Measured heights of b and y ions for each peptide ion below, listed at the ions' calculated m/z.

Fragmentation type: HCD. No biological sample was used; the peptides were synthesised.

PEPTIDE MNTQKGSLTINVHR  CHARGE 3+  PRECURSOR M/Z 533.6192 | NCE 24
961.4772 <31> b9
860.4294 <20> b8
747.3454 <12> b7
739.4210 <40> y6
734.4050 <84> y13^2
677.3835 <71> y12^2
638.3733 <48> y5
626.8597 <21> y11^2
562.8304 <13> y10^2
525.2892 <100> y4
498.7829 <13> y9^2
481.2422 <14> b9^2
470.2722 <13> y8^2
411.2463 <27> y3
370.2141 <21> y6^2
319.6903 <26> y5^2
312.1779 <20> y2
263.1483 <19> y4^2
246.0907 <31> b2
175.1190 <30> y1

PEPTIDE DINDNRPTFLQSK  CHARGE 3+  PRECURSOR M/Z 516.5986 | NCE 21
820.4564 <1> y7
728.3322 <1> b6
716.8808 <1> y12^2
660.3387 <100> y11^2
622.3559 <1> y5
603.3173 <10> y10^2
572.2311 <1> b5
545.8038 <5> y9^2
537.2542 <1> b9^2
488.7823 <1> y8^2
475.2875 <1> y4
463.7200 <1> b8^2
458.1881 <1> b4
410.7318 <1> y7^2
364.6697 <1> b6^2
362.2054 <1> y6^2
362.2034 <1> y3
343.1612 <1> b3
311.6816 <1> y5^2
234.1448 <1> y2
229.1183 <10> b2
147.1128 <1> y1

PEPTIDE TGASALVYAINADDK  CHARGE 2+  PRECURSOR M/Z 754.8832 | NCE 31
1279.6528 <14> y12
1192.6208 <13> y11
1121.5837 <38> y10
1008.4996 <70> y9
909.4312 <100> y8
834.4356 <1> b9
746.3679 <39> y7
675.3308 <29> y6
600.3351 <5> b7
562.2467 <46> y5
501.2667 <16> b6
448.2038 <20> y4
388.1827 <23> b5
377.1667 <11> y3
317.1456 <9> b4
262.1397 <14> y2
230.1135 <23> b3
159.0764 <33> b2
147.1128 <6> y1

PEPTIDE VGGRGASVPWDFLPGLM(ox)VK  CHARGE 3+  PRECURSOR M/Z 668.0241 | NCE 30
1229.6062 <11> b12
1082.5377 <23> b11
1035.5543 <9> y9
920.5274 <10> y8
773.4590 <10> y7
684.3787 <76> b8
660.3749 <100> y6
659.8469 <9> y11^2
615.3067 <9> b12^2
585.3104 <13> b7
563.3221 <6> y5
541.7725 <18> b11^2
393.2166 <5> y3
391.2194 <9> b9^2
387.2331 <3> y7^2
330.6911 <23> y6^2
157.0972 <3> b2
147.1128 <12> y1

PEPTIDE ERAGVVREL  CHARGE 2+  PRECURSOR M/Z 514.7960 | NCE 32
743.4410 <62> y7
672.4039 <26> y6
612.3464 <26> b6
516.3140 <20> y4
513.2780 <15> b5
450.2747 <100> y8^2
449.2487 <37> b8^2
384.7274 <31> b7^2
286.1510 <15> b2
132.1019 <17> y1

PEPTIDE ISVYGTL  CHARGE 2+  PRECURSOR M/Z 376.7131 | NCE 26
639.3348 <100> y6
621.3243 <18> b6
552.3028 <20> y5
453.2344 <69> y4
201.1234 <38> b2

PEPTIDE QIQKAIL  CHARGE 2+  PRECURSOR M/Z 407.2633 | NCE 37
682.4246 <2> b6
572.3766 <2> y5
569.3406 <9> b5
498.3035 <3> b4
444.3181 <13> y4
370.2085 <8> b3
341.7159 <3> b6^2
245.1860 <20> y2
242.1499 <21> b2
132.1019 <100> y1

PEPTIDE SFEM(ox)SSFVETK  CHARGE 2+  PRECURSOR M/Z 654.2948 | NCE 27
1073.4819 <99> y9
944.4393 <80> y8
797.4039 <100> y7
710.3719 <34> y6
623.3399 <25> y5
610.7788 <28> y10^2
537.2446 <61> y9^2
476.2715 <33> y4
377.2031 <39> y3
364.1503 <31> b3
248.1605 <61> y2
235.1077 <81> b2
147.1128 <43> y1

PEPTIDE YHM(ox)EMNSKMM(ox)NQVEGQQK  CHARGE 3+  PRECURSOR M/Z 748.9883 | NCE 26
1049.9261 <4> b17^2
985.8968 <5> b16^2
972.9177 <100> y16^2
930.4639 <5> y8
909.3229 <4> b7
899.4000 <10> y15^2
893.3568 <9> b14^2
834.8787 <6> y14^2
828.8355 <5> b13^2
822.2909 <3> b6
779.3013 <5> b12^2
769.3585 <4> y13^2
715.2720 <3> b11^2
688.3624 <13> y6
589.2940 <13> y5
584.7328 <4> b9^2
460.2514 <14> y4
448.1649 <4> b3
301.1295 <76> b2
147.1128 <4> y1

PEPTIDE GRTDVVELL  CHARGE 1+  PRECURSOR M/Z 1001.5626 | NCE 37
870.4680 <6> b8
757.3839 <37> b7
628.3413 <8> b6
529.2729 <19> b5
430.2045 <100> b4
315.1775 <6> b3
245.1860 <4> y2
214.1299 <13> b2